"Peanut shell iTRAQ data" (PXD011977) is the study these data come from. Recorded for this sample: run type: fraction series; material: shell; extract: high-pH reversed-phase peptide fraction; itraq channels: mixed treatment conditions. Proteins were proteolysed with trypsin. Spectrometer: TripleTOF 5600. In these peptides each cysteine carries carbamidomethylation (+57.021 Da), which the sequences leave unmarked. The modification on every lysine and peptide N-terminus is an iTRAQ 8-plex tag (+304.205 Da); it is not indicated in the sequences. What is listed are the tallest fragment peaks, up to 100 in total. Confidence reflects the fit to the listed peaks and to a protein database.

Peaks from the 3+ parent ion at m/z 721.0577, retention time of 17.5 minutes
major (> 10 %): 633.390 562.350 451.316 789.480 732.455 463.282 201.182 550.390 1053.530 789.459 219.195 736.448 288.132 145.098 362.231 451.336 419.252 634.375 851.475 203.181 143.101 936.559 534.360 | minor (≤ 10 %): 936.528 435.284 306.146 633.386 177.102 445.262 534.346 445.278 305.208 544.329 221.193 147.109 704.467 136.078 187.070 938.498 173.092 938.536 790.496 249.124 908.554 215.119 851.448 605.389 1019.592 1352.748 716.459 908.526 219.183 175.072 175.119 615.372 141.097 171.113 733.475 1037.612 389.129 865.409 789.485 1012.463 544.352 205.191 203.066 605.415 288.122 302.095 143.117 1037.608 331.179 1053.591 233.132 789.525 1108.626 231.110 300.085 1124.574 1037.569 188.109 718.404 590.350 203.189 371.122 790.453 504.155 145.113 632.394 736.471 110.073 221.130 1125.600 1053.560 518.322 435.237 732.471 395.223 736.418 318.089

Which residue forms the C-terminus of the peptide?
Lysine [K].

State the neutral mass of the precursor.
2160.151 Da, where the mass equals 3 times (m/z − 1.00728).

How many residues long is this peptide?
16 residues in total.

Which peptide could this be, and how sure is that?
GTVAVGFTAN[Deamidated]SDGEVK
Estimated probability: 98%
Also possible: none

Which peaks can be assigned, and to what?
143.12 VA-CO internal | 145.10 TA-CO internal | 171.11 VA internal | 173.09 TA internal | 175.07 N[Deamidated]S-CO internal | 187.07 AN[Deamidated] internal | 203.07 N[Deamidated]S internal | 221.13 FT-CO internal | 249.12 FT internal | 288.13 GFT-H2O internal | 302.10 DGE internal | 306.15 GFT internal | 362.23 b1 | 389.13 AN[Deamidated]SD internal | 435.28 a2 | 445.28 b2-H2O | 451.32 y1 | 463.28 b2 | 534.36 a3 | 544.33 b3-H2O | 550.39 y2 | 562.35 b3 | 605.39 a4 | 615.37 b4-H2O | 633.39 b4 | 732.46 b5 | 736.45 y4 | 789.48 b6 | 851.48 y5 | 908.55 a7 | 936.56 b7 | 938.50 y6 | 1019.59 b8-H2O | 1037.61 b8 | 1053.53 y7 | 1108.63 b9 | 1124.57 y8

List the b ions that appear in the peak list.
b1, b2, b3, b4, b5, b6, b7, b8 and b9.

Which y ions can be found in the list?
y1, y2, y4, y5, y6, y7 and y8.

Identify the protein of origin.
monodehydroascorbate reductase (NADH) (Ahy_A02g005596, A0A445E7N6), residues 224 to 239.

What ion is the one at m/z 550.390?
The ion y2 gives the peak at m/z 550.390; it corresponds to the last 2 residues (VK), charge 1+.